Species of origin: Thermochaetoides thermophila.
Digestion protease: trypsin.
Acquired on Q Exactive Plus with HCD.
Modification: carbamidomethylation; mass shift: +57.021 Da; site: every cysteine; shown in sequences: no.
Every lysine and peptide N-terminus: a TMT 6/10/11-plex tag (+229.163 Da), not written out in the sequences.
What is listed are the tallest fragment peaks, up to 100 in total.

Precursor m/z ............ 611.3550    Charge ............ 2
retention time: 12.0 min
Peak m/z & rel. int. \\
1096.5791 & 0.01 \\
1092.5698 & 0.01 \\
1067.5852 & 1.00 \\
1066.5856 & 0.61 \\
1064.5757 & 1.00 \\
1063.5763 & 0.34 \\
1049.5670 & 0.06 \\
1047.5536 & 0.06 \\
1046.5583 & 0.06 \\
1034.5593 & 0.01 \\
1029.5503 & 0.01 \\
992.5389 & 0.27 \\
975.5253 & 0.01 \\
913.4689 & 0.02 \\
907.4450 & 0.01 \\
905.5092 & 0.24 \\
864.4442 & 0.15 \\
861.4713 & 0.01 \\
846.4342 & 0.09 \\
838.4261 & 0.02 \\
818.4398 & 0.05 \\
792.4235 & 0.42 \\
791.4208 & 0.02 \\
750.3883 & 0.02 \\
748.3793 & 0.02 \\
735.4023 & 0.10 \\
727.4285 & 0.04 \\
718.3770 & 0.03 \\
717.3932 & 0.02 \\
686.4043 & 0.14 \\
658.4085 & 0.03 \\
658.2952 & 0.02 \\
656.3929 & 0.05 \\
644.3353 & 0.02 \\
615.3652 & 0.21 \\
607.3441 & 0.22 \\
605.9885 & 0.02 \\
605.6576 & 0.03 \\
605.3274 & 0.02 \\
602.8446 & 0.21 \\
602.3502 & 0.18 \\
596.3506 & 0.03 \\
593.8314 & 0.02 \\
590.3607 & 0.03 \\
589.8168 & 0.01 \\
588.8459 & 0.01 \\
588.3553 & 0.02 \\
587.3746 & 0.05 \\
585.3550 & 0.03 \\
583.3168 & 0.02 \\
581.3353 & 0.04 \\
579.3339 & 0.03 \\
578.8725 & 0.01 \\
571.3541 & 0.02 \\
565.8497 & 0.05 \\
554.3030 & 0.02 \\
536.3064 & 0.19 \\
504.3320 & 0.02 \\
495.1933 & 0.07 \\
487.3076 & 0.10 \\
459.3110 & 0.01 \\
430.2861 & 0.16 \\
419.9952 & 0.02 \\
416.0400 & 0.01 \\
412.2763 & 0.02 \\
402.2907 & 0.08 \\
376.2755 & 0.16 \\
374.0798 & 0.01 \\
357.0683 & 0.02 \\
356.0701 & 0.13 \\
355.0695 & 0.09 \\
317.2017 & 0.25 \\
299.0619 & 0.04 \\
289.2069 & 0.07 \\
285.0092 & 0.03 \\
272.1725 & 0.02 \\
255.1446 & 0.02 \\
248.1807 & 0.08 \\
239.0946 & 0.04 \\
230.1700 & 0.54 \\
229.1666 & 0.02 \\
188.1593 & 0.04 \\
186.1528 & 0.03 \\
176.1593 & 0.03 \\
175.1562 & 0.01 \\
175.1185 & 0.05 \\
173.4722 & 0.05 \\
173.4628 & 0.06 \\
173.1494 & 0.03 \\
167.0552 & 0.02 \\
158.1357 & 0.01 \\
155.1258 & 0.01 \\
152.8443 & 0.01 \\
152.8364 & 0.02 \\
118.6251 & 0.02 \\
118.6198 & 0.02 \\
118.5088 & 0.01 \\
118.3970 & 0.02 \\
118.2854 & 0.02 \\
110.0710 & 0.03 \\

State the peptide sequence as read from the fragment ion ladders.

At charge 2+, a precursor m/z of 611.3550 gives a neutral mass of 1220.695 Da.

For the y series, read from the C-terminus and start from water plus a proton (19.018):
y1 376.2755: +357.2577 = K(+229.16)
y2 536.3064: +160.0309 = C(+57.02)
y3 607.3441: +71.0377 = A
y4 735.4023: +128.0582 = Q
y5 792.4235: +57.0212 = G
y6 905.5092: +113.0857 = L/I
Spacing between the final y ion and MH+: 316.19 = S with the terminal +229.16

b ladder, starting at 1.007 for a proton, read from the N-terminus:
b1 317.2017: +316.1944 = S with the terminal +229.16
b2 430.2861: +113.0844 = L/I
b3 487.3076: +57.0215 = G
b4 615.3652: +128.0576 = Q
b5 686.4043: +71.0391 = A
b6 846.4342: +160.0299 = C(+57.02)
(MH+ - H2O) less the final b ion: 357.26 = K(+229.16)

The matched peptide reads SLGQACK and has a calculated mass of 1220.695 Da. The masses do not tell L from I, so that choice is not read from the ladders.

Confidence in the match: secure
Assigned peaks: 230.1700 -> intact tag; 289.2069 -> a1; 317.2017 -> b1; 376.2755 -> y1; 402.2907 -> a2; 412.2763 -> b2-H2O; 430.2861 -> b2; 459.3110 -> a3; 487.3076 -> b3; 536.3064 -> y2; 587.3746 -> a4; 602.3502 -> parent-H2O^2; 602.8446 -> parent-NH3^2; 607.3441 -> y3; 615.3652 -> b4; 658.4085 -> a5; 686.4043 -> b5; 717.3932 -> y4-H2O; 718.3770 -> y4-NH3; 735.4023 -> y4; 792.4235 -> y5; 818.4398 -> a6; 846.4342 -> b6; 905.5092 -> y6